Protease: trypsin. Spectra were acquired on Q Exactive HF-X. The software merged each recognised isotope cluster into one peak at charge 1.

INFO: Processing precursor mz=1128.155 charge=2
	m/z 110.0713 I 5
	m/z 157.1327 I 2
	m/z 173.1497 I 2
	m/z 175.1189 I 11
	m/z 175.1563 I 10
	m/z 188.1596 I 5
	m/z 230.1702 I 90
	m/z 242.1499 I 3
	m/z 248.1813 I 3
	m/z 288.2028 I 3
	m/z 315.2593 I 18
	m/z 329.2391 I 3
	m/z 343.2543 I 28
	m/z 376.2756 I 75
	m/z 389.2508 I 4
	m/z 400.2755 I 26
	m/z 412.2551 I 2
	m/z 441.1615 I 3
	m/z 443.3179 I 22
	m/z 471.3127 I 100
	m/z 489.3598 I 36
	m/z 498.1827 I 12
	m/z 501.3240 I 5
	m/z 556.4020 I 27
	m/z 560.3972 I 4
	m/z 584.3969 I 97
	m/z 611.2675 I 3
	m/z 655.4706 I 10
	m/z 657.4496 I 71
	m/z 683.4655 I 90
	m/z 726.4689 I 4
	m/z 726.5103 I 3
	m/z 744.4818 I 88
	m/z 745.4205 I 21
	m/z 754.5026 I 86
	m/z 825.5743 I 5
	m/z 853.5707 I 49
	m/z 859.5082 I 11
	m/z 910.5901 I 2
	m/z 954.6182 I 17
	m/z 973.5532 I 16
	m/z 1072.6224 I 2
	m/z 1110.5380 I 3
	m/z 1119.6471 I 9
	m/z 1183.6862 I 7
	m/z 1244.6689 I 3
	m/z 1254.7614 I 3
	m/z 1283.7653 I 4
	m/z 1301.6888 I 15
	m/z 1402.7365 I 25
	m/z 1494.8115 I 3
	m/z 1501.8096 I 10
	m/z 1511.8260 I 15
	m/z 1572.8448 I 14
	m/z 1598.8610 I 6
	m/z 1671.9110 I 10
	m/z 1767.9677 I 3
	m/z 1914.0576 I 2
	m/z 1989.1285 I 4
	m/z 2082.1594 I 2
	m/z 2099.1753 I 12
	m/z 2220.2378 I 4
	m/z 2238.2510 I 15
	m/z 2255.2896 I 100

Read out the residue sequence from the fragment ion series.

The precursor appears at m/z 1128.155 with charge 2+; its neutral mass is 2254.295 Da.

From the C-terminus, the y series, with water plus one proton (19.018) as its origin:
y1 376.2756: +357.2578 = K(+229.16)
y2 489.3598: +113.0842 = L/I
y3 560.3972: +71.0374 = A
y4 657.4496: +97.0524 = P
y5 744.4818: +87.0322 = S
y6 859.5082: +115.0264 = D
y7 973.5532: +114.0450 = N
y8 1072.6224: +99.0692 = V
y10 1244.6689: +172.0465 = a gap that may be D + G (this step gives no order)
y11 1301.6888: +57.0199 = G
y12 1402.7365: +101.0477 = T
y13 1501.8096: +99.0731 = V
y14 1572.8448: +71.0352 = A
y15 1671.9110: +99.0662 = V
Mass difference, last y ion to MH+: 583.39 = residues left unassigned

b series, reading in from the N-terminus, initial value a proton (1.007):
b1 343.2543: +342.2470 = L/I with the terminal +229.16
b2 400.2755: +57.0212 = G
b3 471.3127: +71.0372 = A
b4 584.3969: +113.0842 = L/I
b5 683.4655: +99.0686 = V
b6 754.5026: +71.0371 = A
b7 853.5707: +99.0681 = V
b8 954.6182: +101.0475 = T
b 1183.6862: +229.0680 = a gap that may be D + N (this step gives no order)
b 1511.8260: +328.1398 = residues left unassigned
b 1598.8610: +87.0350 = S

So far the sequence reads [+229.1629]-LGALVAVTG<172.0465>VNDSPALK[+229.1629], with masses in place of the unread parts. L is written for L/I.

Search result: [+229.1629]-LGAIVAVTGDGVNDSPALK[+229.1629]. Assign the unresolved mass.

DG weighs 172.048, for the gap of 172.0465.
Its calculated mass is 2254.294 Da, and the precursor gives 2254.295.

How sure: 99%
Peak annotations:
b3 471.3127
prec 2255.2896
b4 584.3969
b5 683.4655
tag ion 230.1702
y5 744.4818
b6 754.5026
y1 376.2756
y4 657.4496
b7 853.5707
y2 489.3598
b1 343.2543
a4 556.4020
b2 400.2755
y12 1402.7365
a3 443.3179
a1 315.2593
b8 954.6182
y7 973.5532
b14 1511.8260
y11 1301.6888
y14 1572.8448
y6 859.5082
y15 1671.9110
y13 1501.8096
a5 655.4706
prec-NH3 2+ 1119.6471
b11 1183.6862
b15 1598.8610
a7 825.5743
y3 560.3972
y5-H2O 726.4689
y10 1244.6689
y16-NH3 1767.9677
internal GAI 242.1499
a6 726.5103
b14-NH3 1494.8115
y8 1072.6224